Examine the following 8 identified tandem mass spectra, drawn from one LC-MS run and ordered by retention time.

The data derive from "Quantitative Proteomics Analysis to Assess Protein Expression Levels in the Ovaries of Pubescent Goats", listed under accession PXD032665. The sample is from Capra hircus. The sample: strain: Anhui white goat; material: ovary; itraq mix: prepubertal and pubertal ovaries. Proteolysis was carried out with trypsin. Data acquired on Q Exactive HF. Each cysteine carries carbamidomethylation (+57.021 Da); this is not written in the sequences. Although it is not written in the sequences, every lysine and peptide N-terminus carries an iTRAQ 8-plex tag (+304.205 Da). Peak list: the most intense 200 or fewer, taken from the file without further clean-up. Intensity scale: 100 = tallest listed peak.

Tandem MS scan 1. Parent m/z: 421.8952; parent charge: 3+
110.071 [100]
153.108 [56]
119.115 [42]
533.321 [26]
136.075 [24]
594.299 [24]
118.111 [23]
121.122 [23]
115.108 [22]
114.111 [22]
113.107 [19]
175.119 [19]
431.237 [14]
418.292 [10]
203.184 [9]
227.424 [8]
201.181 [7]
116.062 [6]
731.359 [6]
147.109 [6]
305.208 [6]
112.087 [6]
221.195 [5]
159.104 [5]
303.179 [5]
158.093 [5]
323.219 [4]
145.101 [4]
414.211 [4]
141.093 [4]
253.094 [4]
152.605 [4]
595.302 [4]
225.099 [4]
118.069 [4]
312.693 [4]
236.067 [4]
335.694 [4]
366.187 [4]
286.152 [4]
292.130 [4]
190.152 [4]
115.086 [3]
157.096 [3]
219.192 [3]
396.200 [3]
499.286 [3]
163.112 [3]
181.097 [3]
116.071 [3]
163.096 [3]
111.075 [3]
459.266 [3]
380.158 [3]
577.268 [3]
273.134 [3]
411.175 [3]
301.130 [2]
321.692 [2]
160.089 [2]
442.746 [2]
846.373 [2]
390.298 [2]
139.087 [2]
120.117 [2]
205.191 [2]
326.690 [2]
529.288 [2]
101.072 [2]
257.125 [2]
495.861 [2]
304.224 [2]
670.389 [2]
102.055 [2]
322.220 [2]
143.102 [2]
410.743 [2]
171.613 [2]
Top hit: IDHYQQR
Posterior probability: 0.99
Chemical formula: C48[13C]7H86N17[15N]O16; Theoretical neutral mass: 1262.6674 Da; Error: -2.9 ppm; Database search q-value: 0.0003; Residues the ladder does not order: none
Fragment assignments: 175.119: y1, 303.179: y2, 431.237: y3, 594.299: y4, 731.359: y5, 366.187: y5²⁺, 846.373: y6, 418.292: b1, 533.321: b2, 670.389: b3, 335.694: b3²⁺, 158.093: y1-NH3, 286.152: y2-NH3, 414.211: y3-NH3, 577.268: y4-NH3, 326.690: b3-H2O²⁺, 390.298: a1, 225.099: internal DH-CO, 253.094: internal DH, 257.125: internal QQ, 273.134: internal HY-CO, 292.130: internal YQ, 301.130: internal HY, 101.072: imm(Q), 110.071: imm(H), 112.087: imm(R-NH3), 136.075: imm(Y), 113.107: reporter ion, 114.111: reporter ion, 115.108: reporter ion, 118.111: reporter ion, 119.115: reporter ion, 120.117: reporter ion, 121.122: reporter ion, 111.075: imm(H) iso1, 595.302: y4 iso1

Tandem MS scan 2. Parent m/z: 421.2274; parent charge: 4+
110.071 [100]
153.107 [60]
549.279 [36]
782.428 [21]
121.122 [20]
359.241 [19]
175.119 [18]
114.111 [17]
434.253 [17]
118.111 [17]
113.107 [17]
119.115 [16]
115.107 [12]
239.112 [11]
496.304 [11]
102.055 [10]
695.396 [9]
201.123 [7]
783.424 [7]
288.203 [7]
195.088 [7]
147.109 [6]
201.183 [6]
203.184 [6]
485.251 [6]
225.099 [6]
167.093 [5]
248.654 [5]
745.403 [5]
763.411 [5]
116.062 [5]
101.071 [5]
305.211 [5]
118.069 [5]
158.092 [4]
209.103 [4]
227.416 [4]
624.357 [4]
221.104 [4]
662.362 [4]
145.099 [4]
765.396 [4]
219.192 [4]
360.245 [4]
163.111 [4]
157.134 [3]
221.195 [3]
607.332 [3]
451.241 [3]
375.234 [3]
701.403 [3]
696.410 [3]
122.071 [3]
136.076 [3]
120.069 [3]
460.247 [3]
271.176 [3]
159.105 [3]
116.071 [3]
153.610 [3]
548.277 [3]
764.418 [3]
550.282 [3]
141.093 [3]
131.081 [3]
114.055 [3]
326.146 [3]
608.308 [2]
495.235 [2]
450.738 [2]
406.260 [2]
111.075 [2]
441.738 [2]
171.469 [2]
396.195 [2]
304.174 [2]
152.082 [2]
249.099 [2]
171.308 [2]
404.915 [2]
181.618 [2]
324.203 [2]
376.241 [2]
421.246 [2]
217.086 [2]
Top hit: EDITHSAQHALR
Posterior probability: 0.99
Chemical formula: C64[13C]7H116N23[15N]O23; Theoretical neutral mass: 1680.8850 Da; Error: -2.7 ppm; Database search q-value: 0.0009; Residues the ladder does not order: none
Fragment assignments: 175.119: y1, 288.203: y2, 359.241: y3, 496.304: y4, 248.654: y4²⁺, 624.357: y5, 695.396: y6, 782.428: y7, 460.247: y8²⁺, 434.253: b1, 549.279: b2, 662.362: b3, 763.411: b4, 450.738: b5²⁺, 158.092: y1-NH3, 271.176: y2-NH3, 607.332: y5-NH3, 304.174: y5-NH3²⁺, 765.396: y7-NH3, 451.241: y8-H2O²⁺, 745.403: b4-H2O, 441.738: b5-H2O²⁺, 485.251: b6-H2O²⁺, 406.260: a1, 209.103: internal HA, 221.104: internal TH-H2O, 225.099: internal HS, 239.112: internal TH, 326.146: internal THS, 101.071: imm(Q), 102.055: imm(E), 110.071: imm(H), 305.211: intact tag, 113.107: reporter ion, 114.111: reporter ion, 115.107: reporter ion, 118.111: reporter ion, 119.115: reporter ion, 121.122: reporter ion, 111.075: imm(H) iso1, 360.245: y3 iso1, 550.282: b2 iso1, 764.418: b4 iso1

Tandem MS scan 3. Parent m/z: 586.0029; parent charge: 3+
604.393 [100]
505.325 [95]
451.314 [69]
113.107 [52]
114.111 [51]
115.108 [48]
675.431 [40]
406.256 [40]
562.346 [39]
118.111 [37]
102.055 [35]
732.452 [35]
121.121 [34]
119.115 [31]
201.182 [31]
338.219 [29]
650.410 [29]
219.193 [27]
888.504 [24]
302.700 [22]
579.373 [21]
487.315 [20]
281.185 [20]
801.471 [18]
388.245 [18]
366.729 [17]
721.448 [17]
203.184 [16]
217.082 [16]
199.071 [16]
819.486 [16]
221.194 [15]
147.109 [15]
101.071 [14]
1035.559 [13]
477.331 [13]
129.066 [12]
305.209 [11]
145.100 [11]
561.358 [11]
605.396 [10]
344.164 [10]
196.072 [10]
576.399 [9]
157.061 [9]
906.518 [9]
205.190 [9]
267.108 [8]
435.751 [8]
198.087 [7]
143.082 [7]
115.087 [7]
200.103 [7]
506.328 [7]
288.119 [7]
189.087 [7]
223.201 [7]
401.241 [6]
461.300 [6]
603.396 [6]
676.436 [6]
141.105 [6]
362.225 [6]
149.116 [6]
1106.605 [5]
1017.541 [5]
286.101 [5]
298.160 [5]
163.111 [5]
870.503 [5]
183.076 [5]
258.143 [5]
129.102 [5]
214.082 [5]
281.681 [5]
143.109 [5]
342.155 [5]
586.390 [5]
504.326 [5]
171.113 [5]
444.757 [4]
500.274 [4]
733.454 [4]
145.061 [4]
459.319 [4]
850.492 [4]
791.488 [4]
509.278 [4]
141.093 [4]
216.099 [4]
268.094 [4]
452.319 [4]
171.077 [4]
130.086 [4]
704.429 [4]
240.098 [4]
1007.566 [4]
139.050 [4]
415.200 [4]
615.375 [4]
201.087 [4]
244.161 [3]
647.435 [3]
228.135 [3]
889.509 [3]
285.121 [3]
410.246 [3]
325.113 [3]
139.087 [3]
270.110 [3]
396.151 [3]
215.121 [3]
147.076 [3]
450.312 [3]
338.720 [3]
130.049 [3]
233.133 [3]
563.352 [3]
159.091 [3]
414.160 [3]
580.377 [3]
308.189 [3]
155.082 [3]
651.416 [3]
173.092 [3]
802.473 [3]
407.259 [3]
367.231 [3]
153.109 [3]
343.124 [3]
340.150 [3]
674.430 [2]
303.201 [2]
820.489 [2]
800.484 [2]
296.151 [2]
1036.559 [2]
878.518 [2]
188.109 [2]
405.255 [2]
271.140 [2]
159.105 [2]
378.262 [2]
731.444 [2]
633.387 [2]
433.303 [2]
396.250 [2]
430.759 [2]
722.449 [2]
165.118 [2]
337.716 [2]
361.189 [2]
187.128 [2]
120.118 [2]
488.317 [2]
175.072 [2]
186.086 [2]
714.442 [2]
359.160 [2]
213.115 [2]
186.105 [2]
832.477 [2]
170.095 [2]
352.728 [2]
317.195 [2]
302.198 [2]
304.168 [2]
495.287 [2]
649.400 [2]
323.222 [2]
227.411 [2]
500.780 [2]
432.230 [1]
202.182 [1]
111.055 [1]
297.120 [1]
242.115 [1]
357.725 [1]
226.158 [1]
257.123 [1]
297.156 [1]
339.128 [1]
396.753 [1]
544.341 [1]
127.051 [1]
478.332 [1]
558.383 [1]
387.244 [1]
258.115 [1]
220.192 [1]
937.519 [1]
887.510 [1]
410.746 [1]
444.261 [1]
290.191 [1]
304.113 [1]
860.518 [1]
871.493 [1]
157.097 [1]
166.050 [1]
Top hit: TVVAGSSEAAQK
Posterior probability: 0.99
Chemical formula: C61[13C]14H130N20[15N]2O25; Theoretical neutral mass: 1754.9988 Da; Error: -6.8 ppm; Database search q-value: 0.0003; Residues the ladder does not order: none
Fragment assignments: 451.314: y1, 226.158: y1²⁺, 579.373: y2, 290.191: y2²⁺, 650.410: y3, 721.448: y4, 850.492: y5, 937.519: y6, 406.256: b1, 505.325: b2, 604.393: b3, 675.431: b4, 732.452: b5, 819.486: b6, 906.518: b7, 1035.559: b8, 1106.605: b9, 433.303: y1-H2O, 562.346: y2-NH3, 281.681: y2-NH3²⁺, 633.387: y3-NH3, 317.195: y3-NH3²⁺, 704.429: y4-NH3, 832.477: y5-H2O, 487.315: b2-H2O, 714.442: b5-H2O, 801.471: b6-H2O, 888.504: b7-H2O, 1017.541: b8-H2O, 378.262: a1, 477.331: a2, 576.399: a3, 647.435: a4, 791.488: a6, 878.518: a7, 1007.566: a8, 115.087: internal AA-CO, 127.051: internal GS-H2O, 129.066: internal AG, 143.082: internal AA, 145.061: internal GS, 147.076: internal SS-CO, 157.061: internal SS-H2O, 171.113: internal VA, 173.092: internal EA-CO, 175.072: internal SS, 183.076: internal EA-H2O, 189.087: internal SE-CO, 198.087: internal AGS-H2O, 199.071: internal SE-H2O, 200.103: internal AQ, 201.087: internal EA, 216.099: internal AGS, 217.082: internal SE, 228.135: internal VAG, 271.140: internal AAQ, 286.101: internal SSE-H2O, 288.119: internal SEA, 304.113: internal SSE, 101.071: imm(Q), 102.055: imm(E), 305.209: intact tag, 113.107: reporter ion, 114.111: reporter ion, 115.108: reporter ion, 118.111: reporter ion, 119.115: reporter ion, 120.118: reporter ion, 121.121: reporter ion, 407.259: b1 iso1, 452.319: y1 iso1, 478.332: a2 iso1, 488.317: b2-H2O iso1, 506.328: b2 iso1, 563.352: y2-NH3 iso1, 580.377: y2 iso1, 605.396: b3 iso1, 651.416: y3 iso1, 676.436: b4 iso1, 722.449: y4 iso1, 733.454: b5 iso1, 802.473: b6-H2O iso1, 820.489: b6 iso1, 889.509: b7-H2O iso1, 1036.559: b8 iso1

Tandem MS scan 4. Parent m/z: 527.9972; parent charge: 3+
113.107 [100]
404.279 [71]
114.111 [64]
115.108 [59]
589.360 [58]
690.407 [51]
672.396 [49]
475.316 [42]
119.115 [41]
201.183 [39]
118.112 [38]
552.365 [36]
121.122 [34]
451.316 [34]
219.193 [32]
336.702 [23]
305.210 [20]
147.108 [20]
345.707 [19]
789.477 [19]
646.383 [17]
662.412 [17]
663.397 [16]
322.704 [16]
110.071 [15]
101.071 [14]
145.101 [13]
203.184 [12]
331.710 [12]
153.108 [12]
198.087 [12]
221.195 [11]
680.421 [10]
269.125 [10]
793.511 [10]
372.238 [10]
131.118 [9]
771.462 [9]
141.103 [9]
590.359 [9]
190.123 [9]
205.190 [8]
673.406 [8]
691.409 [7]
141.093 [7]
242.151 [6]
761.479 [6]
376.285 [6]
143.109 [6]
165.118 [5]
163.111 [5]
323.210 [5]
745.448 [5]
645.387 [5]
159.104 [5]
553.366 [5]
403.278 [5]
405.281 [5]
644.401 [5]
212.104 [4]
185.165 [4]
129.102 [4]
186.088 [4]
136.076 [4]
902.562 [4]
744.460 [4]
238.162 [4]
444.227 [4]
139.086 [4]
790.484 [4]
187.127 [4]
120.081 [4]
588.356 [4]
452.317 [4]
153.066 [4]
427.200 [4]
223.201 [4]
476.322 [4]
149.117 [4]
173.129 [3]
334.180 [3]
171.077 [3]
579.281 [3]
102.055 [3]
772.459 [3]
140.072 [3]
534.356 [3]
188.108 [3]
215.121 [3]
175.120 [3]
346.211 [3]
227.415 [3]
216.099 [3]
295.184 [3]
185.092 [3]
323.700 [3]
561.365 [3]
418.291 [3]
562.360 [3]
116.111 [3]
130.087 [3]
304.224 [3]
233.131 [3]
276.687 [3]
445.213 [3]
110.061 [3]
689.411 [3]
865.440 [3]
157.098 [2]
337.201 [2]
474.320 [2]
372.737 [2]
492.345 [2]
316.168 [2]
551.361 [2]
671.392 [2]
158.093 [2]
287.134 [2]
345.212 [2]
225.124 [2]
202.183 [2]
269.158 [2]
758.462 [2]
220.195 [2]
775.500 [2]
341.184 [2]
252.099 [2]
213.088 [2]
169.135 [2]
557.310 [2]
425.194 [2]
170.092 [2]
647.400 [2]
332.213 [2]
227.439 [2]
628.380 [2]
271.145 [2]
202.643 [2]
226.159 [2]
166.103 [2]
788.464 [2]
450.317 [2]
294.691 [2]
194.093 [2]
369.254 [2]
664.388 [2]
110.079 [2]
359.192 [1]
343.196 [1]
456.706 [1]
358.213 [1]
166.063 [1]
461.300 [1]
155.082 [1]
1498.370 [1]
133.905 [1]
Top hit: VANTVIQTK
Posterior probability: 0.99
Chemical formula: C56[13C]14H124N18[15N]2O20; Theoretical neutral mass: 1580.9711 Da; Error: -0.8 ppm; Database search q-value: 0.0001; Residues the ladder does not order: none
Fragment assignments: 451.316: y1, 226.159: y1²⁺, 552.365: y2, 276.687: y2²⁺, 680.421: y3, 793.511: y4, 404.279: b1, 475.316: b2, 589.360: b3, 690.407: b4, 789.477: b5, 902.562: b6, 534.356: y2-H2O, 662.412: y3-H2O, 663.397: y3-NH3, 331.710: y3-H2O²⁺, 775.500: y4-H2O, 672.396: b4-H2O, 771.462: b5-H2O, 376.285: a1, 561.365: a3, 761.479: a5, 158.093: internal AN-CO, 186.088: internal AN, 198.087: internal NT-H2O, 216.099: internal NT, 242.151: internal IQ, 269.125: internal ANT-H2O, 287.134: internal ANT, 343.196: internal IQT, 101.071: imm(Q), 305.210: intact tag, 113.107: reporter ion, 114.111: reporter ion, 115.108: reporter ion, 116.111: reporter ion, 118.112: reporter ion, 119.115: reporter ion, 121.122: reporter ion, 332.213: y3-H2O²⁺ iso1, 405.281: b1 iso1, 452.317: y1 iso1, 476.322: b2 iso1, 553.366: y2 iso1, 590.359: b3 iso1, 691.409: b4 iso1, 772.459: b5-H2O iso1, 790.484: b5 iso1

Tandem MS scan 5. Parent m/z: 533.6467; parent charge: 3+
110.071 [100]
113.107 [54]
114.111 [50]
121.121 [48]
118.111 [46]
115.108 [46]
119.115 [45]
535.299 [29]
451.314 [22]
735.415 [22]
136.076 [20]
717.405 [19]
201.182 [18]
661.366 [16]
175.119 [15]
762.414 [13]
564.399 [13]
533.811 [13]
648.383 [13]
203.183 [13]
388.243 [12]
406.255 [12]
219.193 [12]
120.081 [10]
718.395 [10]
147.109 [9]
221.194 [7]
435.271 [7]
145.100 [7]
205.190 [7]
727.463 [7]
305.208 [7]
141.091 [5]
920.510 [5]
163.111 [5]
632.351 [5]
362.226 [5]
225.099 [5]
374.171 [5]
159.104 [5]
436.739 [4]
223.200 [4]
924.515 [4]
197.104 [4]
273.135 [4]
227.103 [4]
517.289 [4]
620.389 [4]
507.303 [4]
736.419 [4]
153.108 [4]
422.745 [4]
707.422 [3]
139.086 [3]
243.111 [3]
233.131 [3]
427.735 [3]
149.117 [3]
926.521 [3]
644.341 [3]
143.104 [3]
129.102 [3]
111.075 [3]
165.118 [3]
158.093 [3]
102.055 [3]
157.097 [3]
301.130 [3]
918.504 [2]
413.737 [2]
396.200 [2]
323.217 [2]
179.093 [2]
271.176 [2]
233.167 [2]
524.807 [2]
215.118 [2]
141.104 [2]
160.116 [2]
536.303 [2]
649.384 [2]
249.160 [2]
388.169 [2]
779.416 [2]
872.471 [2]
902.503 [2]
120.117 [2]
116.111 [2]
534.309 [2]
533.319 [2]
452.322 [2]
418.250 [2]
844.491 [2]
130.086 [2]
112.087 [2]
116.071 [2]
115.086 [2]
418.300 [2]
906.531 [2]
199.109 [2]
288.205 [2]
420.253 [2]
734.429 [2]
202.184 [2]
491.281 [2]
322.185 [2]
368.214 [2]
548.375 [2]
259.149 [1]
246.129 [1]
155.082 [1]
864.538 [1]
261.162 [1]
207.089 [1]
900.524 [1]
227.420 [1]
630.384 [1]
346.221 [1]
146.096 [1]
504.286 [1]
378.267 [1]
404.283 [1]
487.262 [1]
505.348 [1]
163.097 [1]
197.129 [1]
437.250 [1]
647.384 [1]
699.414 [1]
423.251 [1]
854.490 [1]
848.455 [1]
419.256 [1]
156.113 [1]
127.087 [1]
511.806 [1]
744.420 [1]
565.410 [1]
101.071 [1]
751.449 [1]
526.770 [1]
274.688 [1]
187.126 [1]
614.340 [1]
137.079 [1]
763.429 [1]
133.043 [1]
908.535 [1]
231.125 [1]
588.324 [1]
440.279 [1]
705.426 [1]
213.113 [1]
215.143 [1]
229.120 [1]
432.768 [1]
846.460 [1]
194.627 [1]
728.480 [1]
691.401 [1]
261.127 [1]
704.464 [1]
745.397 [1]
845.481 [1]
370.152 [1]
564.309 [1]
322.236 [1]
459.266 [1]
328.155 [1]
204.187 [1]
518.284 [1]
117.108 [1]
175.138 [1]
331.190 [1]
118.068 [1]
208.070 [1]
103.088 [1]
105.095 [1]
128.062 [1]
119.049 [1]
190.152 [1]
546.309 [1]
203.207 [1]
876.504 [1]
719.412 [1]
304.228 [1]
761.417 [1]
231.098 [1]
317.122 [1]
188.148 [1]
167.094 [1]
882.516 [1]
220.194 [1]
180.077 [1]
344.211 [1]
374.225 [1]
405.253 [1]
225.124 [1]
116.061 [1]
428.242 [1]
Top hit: TEISHYLK
Posterior probability: 0.99
Chemical formula: C59[13C]14H119N17[15N]2O20; Theoretical neutral mass: 1597.9289 Da; Error: -6.6 ppm; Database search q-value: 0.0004; Residues the ladder does not order: none
Fragment assignments: 451.314: y1, 564.399: y2, 727.463: y3, 406.255: b1, 535.299: b2, 648.383: b3, 735.415: b4, 872.471: b5, 436.739: b5²⁺, 517.289: b2-H2O, 717.405: b4-H2O, 427.735: b5-H2O²⁺, 378.267: a1, 507.303: a2, 620.389: a3, 707.422: a4, 197.104: internal SH-CO, 225.099: internal SH, 273.135: internal HY-CO, 301.130: internal HY, 102.055: imm(E), 110.071: imm(H), 136.076: imm(Y), 305.208: intact tag, 113.107: reporter ion, 114.111: reporter ion, 115.108: reporter ion, 116.111: reporter ion, 117.108: reporter ion, 118.111: reporter ion, 119.115: reporter ion, 120.117: reporter ion, 121.121: reporter ion, 111.075: imm(H) iso1, 137.079: imm(Y) iso1, 536.303: b2 iso1, 649.384: b3 iso1, 736.419: b4 iso1

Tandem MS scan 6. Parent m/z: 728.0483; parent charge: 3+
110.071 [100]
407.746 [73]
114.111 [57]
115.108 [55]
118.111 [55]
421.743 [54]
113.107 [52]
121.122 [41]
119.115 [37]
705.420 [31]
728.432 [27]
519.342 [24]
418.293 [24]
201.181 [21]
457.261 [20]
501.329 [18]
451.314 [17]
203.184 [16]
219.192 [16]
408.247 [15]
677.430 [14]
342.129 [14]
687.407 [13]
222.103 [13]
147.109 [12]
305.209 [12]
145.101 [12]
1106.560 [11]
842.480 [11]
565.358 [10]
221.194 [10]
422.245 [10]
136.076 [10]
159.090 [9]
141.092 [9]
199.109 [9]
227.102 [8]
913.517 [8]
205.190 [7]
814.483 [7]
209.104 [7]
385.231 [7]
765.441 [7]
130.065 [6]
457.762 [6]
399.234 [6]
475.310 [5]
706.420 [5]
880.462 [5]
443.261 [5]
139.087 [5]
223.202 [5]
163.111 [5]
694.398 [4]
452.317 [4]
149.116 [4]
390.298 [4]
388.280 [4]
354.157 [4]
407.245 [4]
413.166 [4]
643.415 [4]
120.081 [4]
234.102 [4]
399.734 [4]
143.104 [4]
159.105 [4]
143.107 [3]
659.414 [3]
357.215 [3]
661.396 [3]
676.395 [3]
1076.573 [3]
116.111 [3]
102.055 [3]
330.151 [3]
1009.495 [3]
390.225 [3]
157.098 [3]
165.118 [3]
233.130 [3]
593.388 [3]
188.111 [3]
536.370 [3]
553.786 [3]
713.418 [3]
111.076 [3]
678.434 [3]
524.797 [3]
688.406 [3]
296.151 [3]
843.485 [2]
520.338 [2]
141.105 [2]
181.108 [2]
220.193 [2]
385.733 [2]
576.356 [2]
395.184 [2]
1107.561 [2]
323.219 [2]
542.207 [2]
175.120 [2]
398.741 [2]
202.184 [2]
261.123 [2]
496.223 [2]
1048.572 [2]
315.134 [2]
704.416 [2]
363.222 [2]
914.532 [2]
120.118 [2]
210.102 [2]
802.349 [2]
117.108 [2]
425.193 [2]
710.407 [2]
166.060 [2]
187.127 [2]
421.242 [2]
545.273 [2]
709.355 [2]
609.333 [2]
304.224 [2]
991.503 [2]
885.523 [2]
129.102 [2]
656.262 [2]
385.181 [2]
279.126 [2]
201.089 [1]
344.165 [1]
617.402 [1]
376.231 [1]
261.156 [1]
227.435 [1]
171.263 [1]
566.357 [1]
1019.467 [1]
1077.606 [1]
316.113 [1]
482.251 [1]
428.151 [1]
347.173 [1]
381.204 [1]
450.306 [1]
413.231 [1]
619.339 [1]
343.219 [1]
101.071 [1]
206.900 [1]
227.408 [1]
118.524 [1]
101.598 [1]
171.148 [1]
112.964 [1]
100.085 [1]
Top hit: LTWHAYPEDAENK
Posterior probability: 0.99
Chemical formula: C85[13C]14H148N24[15N]2O29; Theoretical neutral mass: 2181.1316 Da; Error: -3.9 ppm; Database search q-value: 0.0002; Protein match: Chromobox 5 (CBX5, A0A452G643); Location: 172-184; Residues the ladder does not order: none
Fragment assignments: 451.314: y1, 565.358: y2, 694.398: y3, 765.441: y4, 880.462: y5, 1009.495: y6, 1106.560: y7, 553.786: y7²⁺, 418.293: b1, 519.342: b2, 705.420: b3, 842.480: b4, 421.743: b4²⁺, 913.517: b5, 457.261: b5²⁺, 1076.573: b6, 709.355: b9²⁺, 676.395: y3-H2O, 991.503: y6-H2O, 545.273: y7-NH3²⁺, 501.329: b2-H2O, 687.407: b3-H2O, 390.298: a1, 677.430: a3, 814.483: a4, 885.523: a5, 181.108: internal HA-CO, 199.109: internal PE-CO, 209.104: internal HA, 227.102: internal PE, 261.123: internal YP, 316.113: internal EDA, 342.129: internal PED, 413.166: internal PEDA, 425.193: internal TWH, 542.207: internal PEDAE, 102.055: imm(E), 110.071: imm(H), 136.076: imm(Y), 159.090: imm(W), 305.209: intact tag, 113.107: reporter ion, 114.111: reporter ion, 115.108: reporter ion, 116.111: reporter ion, 117.108: reporter ion, 118.111: reporter ion, 119.115: reporter ion, 120.118: reporter ion, 121.122: reporter ion, 111.076: imm(H) iso1, 422.245: b4²⁺ iso1, 452.317: y1 iso1, 457.762: b5²⁺ iso1, 566.357: y2 iso1, 678.434: a3 iso1, 688.406: b3-H2O iso1, 706.420: b3 iso1, 843.485: b4 iso1, 1107.561: y7 iso1

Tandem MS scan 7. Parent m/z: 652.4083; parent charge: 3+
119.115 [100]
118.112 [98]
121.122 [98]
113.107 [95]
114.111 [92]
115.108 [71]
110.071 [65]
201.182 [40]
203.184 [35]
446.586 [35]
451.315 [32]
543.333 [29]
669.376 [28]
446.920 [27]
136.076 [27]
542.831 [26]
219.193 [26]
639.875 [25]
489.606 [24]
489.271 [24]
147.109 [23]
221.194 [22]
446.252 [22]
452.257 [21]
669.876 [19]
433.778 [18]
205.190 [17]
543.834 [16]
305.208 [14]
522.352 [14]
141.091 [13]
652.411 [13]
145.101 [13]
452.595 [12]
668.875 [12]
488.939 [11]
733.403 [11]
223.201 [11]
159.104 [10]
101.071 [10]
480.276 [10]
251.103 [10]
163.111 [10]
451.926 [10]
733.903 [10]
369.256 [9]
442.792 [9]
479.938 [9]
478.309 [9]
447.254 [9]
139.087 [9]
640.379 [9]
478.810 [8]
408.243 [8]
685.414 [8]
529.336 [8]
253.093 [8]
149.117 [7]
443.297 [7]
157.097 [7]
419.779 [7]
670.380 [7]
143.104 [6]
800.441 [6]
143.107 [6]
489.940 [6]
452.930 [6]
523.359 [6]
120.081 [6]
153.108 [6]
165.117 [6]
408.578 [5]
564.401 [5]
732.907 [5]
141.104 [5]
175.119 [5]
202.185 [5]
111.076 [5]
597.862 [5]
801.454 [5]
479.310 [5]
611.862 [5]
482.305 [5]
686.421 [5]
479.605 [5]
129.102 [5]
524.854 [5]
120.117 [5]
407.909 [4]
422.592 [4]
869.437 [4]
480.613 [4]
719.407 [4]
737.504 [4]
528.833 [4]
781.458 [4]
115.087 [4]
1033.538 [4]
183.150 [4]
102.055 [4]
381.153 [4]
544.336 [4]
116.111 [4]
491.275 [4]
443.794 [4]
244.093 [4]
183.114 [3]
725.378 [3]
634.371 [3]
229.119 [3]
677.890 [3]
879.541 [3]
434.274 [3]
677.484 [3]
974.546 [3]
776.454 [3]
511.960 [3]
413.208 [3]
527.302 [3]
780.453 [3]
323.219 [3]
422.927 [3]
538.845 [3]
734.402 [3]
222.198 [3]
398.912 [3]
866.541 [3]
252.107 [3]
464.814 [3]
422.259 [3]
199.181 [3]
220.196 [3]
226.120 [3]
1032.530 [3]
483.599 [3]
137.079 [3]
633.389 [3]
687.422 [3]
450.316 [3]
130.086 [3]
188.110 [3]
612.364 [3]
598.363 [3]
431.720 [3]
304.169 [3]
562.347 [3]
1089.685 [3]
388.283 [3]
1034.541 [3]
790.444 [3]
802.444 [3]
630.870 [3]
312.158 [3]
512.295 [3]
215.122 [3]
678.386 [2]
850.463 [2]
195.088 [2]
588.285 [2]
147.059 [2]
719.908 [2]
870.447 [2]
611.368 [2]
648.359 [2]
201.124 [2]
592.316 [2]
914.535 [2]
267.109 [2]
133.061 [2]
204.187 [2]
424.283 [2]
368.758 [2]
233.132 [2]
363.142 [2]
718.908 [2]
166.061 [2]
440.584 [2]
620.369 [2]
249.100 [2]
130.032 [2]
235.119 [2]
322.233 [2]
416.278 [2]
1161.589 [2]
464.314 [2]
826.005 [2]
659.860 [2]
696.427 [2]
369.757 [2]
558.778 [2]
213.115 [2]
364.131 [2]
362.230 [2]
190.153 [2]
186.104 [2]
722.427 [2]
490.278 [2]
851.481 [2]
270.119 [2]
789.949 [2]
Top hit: KEPISDILK
Posterior probability: 0.90
Chemical formula: C68[13C]21H155N20[15N]3O24; Theoretical neutral mass: 1954.2231 Da; Error: -10.2 ppm; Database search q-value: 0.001; Residues the ladder does not order: S5-D6
Fragment assignments: 451.315: y1, 564.401: y2, 677.484: y3, 879.541: y5, 1089.685: y7, 737.504: b1, 369.256: b1²⁺, 866.541: b2, 433.778: b2²⁺, 482.305: b3²⁺, 538.845: b4²⁺, 639.875: b6²⁺, 696.427: b7²⁺, 630.870: b6-H2O²⁺, 652.411: precursor³⁺, 102.055: imm(E), 305.208: intact tag, 113.107: reporter ion, 114.111: reporter ion, 115.108: reporter ion, 116.111: reporter ion, 118.112: reporter ion, 119.115: reporter ion, 120.117: reporter ion, 121.122: reporter ion, 369.757: b1²⁺ iso1, 640.379: b6²⁺ iso1

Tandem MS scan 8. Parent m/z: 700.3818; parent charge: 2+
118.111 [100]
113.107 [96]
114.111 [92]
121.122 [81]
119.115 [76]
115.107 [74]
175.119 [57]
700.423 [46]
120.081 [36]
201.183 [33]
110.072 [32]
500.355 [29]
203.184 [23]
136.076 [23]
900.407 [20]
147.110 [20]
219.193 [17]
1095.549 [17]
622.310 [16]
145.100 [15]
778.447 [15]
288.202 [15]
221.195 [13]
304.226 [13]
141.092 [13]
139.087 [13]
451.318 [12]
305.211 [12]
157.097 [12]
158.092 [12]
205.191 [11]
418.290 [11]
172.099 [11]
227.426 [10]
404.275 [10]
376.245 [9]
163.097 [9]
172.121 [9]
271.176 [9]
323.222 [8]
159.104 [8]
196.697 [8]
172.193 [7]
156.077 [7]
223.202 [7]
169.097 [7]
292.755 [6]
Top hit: AMDYDVLLR
Posterior probability: 0.99
Chemical formula: C55[13C]7H102N15[15N]O18S; Theoretical neutral mass: 1398.7484 Da; Error: +0.5 ppm; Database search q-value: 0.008; Residues the ladder does not order: A1-D3, Y4-D5, V6-L7
Fragment assignments: 175.119: y1, 288.202: y2, 500.355: y4, 778.447: y6, 900.407: b5, 158.092: y1-NH3, 271.176: y2-NH3, 136.076: imm(Y), 305.211: intact tag, 113.107: reporter ion, 114.111: reporter ion, 115.107: reporter ion, 118.111: reporter ion, 119.115: reporter ion, 121.122: reporter ion